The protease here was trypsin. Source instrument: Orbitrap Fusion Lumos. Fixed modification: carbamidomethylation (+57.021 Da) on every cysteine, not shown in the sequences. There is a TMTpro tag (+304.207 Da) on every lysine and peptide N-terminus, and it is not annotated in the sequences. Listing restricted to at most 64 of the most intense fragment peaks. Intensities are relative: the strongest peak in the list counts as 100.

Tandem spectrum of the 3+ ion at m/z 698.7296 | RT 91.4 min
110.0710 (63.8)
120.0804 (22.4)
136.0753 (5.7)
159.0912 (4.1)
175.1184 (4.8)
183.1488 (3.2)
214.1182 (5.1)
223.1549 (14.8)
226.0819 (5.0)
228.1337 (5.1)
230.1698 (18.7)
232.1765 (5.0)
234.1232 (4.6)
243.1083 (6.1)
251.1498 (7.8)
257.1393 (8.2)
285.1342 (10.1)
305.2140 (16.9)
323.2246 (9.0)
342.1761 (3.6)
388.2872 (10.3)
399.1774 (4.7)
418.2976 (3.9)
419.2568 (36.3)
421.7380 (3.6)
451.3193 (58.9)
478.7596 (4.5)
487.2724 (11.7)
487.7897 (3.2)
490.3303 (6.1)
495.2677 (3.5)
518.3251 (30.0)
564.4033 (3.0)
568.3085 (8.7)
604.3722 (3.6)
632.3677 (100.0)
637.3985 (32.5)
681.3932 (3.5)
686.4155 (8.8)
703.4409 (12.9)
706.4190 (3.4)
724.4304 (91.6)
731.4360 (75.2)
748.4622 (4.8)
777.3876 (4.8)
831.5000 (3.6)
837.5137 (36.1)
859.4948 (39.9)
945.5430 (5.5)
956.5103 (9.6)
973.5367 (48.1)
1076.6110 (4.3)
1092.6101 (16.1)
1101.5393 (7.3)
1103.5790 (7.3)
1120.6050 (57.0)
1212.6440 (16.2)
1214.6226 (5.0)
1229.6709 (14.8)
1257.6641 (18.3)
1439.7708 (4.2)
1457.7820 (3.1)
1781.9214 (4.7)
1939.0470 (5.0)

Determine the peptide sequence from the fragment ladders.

Precursor record: m/z 698.7296 | charge 3+ | neutral mass 2093.167 Da.

The y ions, taken from the C-terminus, build up from water plus a proton (19.018):
y1 451.3193: +432.3015 = K(+304.21)
y2 637.3985: +186.0792 = W
y3 724.4304: +87.0319 = S
y4 837.5137: +113.0833 = L/I
From the end of the y ladder to the whole peptide (MH+): 1256.66 = an unresolved gap

Here is the b series, read from the N-terminus and starting from a proton (1.007):
b1 419.2568: +418.2495 = N with the terminal +304.21
b2 518.3251: +99.0683 = V
b3 632.3677: +114.0426 = N
b4 731.4360: +99.0683 = V
b5 859.4948: +128.0588 = Q
b6 973.5367: +114.0419 = N
b7 1120.6050: +147.0683 = F
b8 1257.6641: +137.0591 = H
b10 1457.7820: +200.1179 = maybe L/I + S, or T + V; order not shown
From: last b ion; to: whole peptide (MH+ - H2O); difference: 618.38 = maybe K(+304.21) + W; order not shown

The peptide assignment is NVNVQNFHISWK, for which the calculated mass is 2093.167 Da. The masses do not tell L from I, so that choice is not read from the ladders.

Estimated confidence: 99%
Annotation:
  451.3193 y1
  637.3985 y2
  724.4304 y3
  837.5137 y4
  487.7897 y5++
  419.2568 b1
  518.3251 b2
  632.3677 b3
  731.4360 b4
  859.4948 b5
  973.5367 b6
  1120.6050 b7
  1257.6641 b8
  1457.7820 b10
  706.4190 y3-H2O
  956.5103 b6-NH3
  1103.5790 b7-NH3
  1439.7708 b10-H2O
  490.3303 a2
  604.3722 a3
  703.4409 a4
  831.5000 a5
  945.5430 a6
  1092.6101 a7
  1229.6709 a8
  214.1182 internal VN
  223.1549 internal HI-CO
  228.1337 internal VQ
  243.1083 internal QN
  251.1498 internal HI
  257.1393 internal FH-CO
  285.1342 internal FH
  342.1761 internal NVQ
  399.1774 internal NFH
  110.0710 immonium H
  120.0804 immonium F
  159.0912 immonium W
  305.2140 tag ion